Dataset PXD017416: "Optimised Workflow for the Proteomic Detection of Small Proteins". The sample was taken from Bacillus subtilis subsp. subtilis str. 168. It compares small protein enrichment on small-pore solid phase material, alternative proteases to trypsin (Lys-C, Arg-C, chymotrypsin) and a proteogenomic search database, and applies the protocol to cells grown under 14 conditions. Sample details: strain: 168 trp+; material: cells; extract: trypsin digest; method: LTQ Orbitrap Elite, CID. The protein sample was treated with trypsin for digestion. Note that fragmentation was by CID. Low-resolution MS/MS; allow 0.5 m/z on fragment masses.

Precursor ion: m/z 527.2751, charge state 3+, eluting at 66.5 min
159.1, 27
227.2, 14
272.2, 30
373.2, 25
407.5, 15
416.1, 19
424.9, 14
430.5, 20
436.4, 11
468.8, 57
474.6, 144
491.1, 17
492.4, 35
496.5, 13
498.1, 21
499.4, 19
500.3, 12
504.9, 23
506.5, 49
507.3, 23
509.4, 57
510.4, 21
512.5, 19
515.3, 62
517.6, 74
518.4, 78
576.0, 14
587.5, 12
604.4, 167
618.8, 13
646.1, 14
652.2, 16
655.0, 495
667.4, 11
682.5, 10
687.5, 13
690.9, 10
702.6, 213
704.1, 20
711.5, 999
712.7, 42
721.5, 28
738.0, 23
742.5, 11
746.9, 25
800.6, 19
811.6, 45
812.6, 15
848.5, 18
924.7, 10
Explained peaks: {"506.5": "y4", "721.5": "y7", "604.4": "y11^2", "655.0": "y12^2", "711.5": "y13^2", "474.6": "y13^3", "746.9": "y14^2", "159.1": "b2", "272.2": "b3", "373.2": "b4", "702.6": "y13-H2O^2", "738.0": "y14-H2O^2"}
Putative IDs: {"SALTGHYEGSAVFLK": "99%"}
Formula: C72H110N18O22 | Calculated monoisotopic mass: 1578.8042 Da | Precursor mass error: -0.5 ppm | Explained intensity: 71% | Measured neutral mass: 1578.803 Da | Order not shown by the fragments: G5-E8, G9-A11, V12-K15